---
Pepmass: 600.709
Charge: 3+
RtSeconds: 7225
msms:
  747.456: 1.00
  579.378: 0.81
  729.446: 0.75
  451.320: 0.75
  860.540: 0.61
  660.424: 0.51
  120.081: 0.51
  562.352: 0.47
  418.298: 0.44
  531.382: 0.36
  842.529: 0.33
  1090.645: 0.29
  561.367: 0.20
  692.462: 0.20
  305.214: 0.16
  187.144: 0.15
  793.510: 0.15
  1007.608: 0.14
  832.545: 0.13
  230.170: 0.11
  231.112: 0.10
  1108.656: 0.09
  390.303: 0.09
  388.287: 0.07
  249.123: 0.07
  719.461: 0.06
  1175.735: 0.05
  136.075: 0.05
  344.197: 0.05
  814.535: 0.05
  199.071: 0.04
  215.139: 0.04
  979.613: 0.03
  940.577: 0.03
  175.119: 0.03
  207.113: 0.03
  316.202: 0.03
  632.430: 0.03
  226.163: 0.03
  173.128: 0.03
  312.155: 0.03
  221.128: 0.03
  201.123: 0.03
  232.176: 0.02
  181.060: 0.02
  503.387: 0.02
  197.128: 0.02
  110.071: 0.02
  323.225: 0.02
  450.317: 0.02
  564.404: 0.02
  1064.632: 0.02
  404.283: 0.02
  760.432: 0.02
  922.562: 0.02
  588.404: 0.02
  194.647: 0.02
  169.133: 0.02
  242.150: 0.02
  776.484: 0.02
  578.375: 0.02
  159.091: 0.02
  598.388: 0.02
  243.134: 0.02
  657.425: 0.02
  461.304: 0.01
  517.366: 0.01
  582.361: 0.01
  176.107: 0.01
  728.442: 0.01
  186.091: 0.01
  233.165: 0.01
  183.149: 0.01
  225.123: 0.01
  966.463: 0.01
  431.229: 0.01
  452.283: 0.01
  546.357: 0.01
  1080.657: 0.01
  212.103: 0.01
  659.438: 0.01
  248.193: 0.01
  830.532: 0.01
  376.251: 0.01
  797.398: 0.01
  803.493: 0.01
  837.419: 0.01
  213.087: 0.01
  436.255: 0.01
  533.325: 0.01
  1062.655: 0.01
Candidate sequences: {"[TMTpro]-LIESLFTIQK[TMTpro]": "99%"}
Elemental formula: C72[13C]14H144N14[15N]4O22
Cleavages seen: 9 of 9
Protein match: General transcription factor 3C polypeptide 1 (Gtf3c1, Q8K284)
Taxon: Mus musculus
Neutral mass: 1799.105 Da
Matched peaks: y(1) 451.320, y(1)++ 226.163, y(2) 579.378, y(3) 692.462, y(4) 793.510, y(5) 940.577, b(1) 418.298, b(2) 531.382, b(3) 660.424, b(4) 747.456, b(5) 860.540, b(6) 1007.608, b(7) 1108.656, y(2)-H2O 561.367, y(2)-NH3 562.352, y(4)-NH3 776.484, y(5)-H2O 922.562, b(4)-H2O 729.446, b(5)-H2O 842.529, b(7)-H2O 1090.645, a(1) 390.303, a(2) 503.387, a(3) 632.430, a(4) 719.461, a(5) 832.545, a(6) 979.613, a(7) 1080.657, internal SL-CO 173.128, internal TI-CO 187.144, internal TI-H2O 197.128, internal SL 201.123, internal TI 215.139, internal FT-CO 221.128, internal IE-H2O 225.123, internal FT-H2O 231.112, internal IQ 242.150, internal IE 243.134, internal FT 249.123, F immonium 120.081, intact tag 305.214

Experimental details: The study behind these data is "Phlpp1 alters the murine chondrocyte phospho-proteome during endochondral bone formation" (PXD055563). The sample derives from Mus musculus. Sample details: material: chondrocytes; extract: total protein (unenriched); fraction: 02. The peptides result from digestion with trypsin. Note that the instrument was Orbitrap Fusion Lumos.